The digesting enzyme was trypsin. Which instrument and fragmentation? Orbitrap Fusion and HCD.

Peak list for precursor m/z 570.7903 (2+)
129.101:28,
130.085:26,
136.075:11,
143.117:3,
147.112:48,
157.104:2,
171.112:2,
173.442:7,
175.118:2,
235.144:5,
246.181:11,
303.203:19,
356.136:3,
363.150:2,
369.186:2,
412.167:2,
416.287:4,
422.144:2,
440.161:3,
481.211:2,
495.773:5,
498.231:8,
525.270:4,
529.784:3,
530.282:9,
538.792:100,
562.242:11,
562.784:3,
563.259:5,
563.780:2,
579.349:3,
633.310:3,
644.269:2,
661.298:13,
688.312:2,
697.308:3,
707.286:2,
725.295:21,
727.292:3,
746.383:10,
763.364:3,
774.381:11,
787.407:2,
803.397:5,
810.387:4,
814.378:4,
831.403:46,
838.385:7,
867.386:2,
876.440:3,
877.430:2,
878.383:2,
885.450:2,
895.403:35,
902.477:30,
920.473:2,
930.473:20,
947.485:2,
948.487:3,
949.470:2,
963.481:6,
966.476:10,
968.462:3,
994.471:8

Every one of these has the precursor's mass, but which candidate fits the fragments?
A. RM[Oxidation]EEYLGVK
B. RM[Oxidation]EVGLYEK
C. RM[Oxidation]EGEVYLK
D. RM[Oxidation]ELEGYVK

RM[Oxidation]EEYLGVK, labeled A. Matches among the b and y ions: 10 for A, 2 for B, 2 for C and 4 for D.

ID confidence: high, 99%
Labelled peaks:
* 538.79 = parent-CH4SO++
* 147.11 = y1
* 831.40 = b7-CH4SO
* 895.40 = b7
* 129.10 = y1-H2O
* 130.09 = y1-NH3
* 725.30 = b5
* 930.47 = b8-CH4SO
* 303.20 = y3
* 661.30 = b5-CH4SO
* 246.18 = y2
* 774.38 = b6-CH4SO
* 136.08 = imm Y
* 966.48 = y8-H2O
* 994.47 = b8
* 498.23 = b4-CH4SO
* 838.39 = b6
* 416.29 = y4
* 810.39 = a6
* 579.35 = y5
* 878.38 = b7-NH3
* 369.19 = b3-CH4SO
* 707.29 = b5-H2O
* 920.47 = y8-CH4SO
* 363.15 = b5++